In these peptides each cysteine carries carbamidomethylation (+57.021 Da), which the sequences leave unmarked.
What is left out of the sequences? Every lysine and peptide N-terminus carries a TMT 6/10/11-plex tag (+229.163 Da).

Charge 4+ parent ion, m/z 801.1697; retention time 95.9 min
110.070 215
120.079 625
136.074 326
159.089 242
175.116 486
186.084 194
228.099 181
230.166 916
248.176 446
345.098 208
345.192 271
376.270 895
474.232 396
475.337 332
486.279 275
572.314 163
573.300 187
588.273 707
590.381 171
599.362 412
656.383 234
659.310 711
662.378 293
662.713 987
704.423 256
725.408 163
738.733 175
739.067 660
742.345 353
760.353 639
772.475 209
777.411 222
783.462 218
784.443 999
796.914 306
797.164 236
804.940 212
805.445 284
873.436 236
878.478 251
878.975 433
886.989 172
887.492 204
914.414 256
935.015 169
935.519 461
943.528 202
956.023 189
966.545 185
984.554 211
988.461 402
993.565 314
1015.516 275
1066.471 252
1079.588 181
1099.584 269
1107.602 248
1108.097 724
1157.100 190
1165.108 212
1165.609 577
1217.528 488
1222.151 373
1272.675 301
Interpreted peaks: y1 at 175.116, y13^2 at 886.989, y14^2 at 943.528, y15^3 at 662.378, y18^2 at 1107.602, y18^3 at 738.733, y19^2 at 1165.108, b1 at 345.192, b2 at 474.232, b3 at 588.273, b4 at 659.310, b5 at 760.353, b6 at 873.436, b7 at 988.461, b10 at 1217.528, y5-NH3 at 772.475, y12-NH3^2 at 804.940, y13-NH3^2 at 878.478, y14-NH3^2 at 935.015, y15-NH3^2 at 984.554, b5-H2O at 742.345, parent-NH3^4 at 796.914, int(DGGD) at 345.098, immonium F at 120.079, whole tag at 230.166, parent-NH3^4 iso1 at 797.164, y12-NH3^2 iso1 at 805.445, y13-NH3^2 iso1 at 878.975, y13^2 iso1 at 887.492, y19^2 iso1 at 1165.609
Hits:
1) DENATLDGGDVLFTGREFFVGLSKR (confidence 99%)
Modified residues: only the fixed ones; Chemical formula: C137[13C]8H227N35[15N]2O44; Error: -11.7 ppm; Bond coverage: 11 of 24; Source protein: N(G),N(G)-dimethylarginine dimethylaminohydrolase 1 (Ddah1, Q9CWS0); Neutral mass: 3200.650 Da

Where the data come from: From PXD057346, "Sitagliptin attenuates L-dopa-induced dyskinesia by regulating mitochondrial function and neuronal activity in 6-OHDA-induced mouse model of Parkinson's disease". The specimen is from Mus musculus. Sample details: run type: fraction series; material: striatum; mixed conditions: vehicle + L-dopa and sitagliptin + L-dopa; fraction: fraction 09. Proteins were subjected to digestion with trypsin. Tandem mass spectra were obtained on Orbitrap Exploris 240 by means of HCD fragmentation.